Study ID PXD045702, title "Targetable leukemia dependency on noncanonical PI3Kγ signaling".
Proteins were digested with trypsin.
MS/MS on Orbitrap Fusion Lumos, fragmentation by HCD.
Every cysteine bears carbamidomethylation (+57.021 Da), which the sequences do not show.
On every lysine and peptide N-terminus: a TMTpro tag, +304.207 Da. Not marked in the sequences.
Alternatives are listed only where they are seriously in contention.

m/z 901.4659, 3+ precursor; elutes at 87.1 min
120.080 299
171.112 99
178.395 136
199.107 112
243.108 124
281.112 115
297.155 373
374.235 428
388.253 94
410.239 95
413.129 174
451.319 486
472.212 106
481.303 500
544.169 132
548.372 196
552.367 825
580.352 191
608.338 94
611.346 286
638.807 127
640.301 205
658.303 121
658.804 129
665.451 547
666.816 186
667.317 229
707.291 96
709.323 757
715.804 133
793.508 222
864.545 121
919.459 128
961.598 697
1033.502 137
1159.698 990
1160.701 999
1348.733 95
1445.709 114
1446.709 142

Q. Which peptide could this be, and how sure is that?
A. S(ph)PAS(ph)PLNNQGIPTPAQLTK (99%)

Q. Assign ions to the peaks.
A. 451.319 y1, 552.367 y2, 665.451 y3, 793.508 y4, 864.545 y5, 961.598 y6, 481.303 y6^2, 1159.698 y8, 580.352 y8^2, 472.212 b1, 640.301 b3, 388.253 y4-18^2, 709.323 b4-98, 919.459 b6-98, 1033.502 b7-98, 1445.709 b11-98, 171.112 int. GI, 199.107 int. PT, 243.108 int. NQ, 297.155 int. PAQ, 410.239 int. PAQL, 608.338 int. PTPAQL, 1160.701 y8+i, 1446.709 b11-98+i

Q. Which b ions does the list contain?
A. b1 and b3.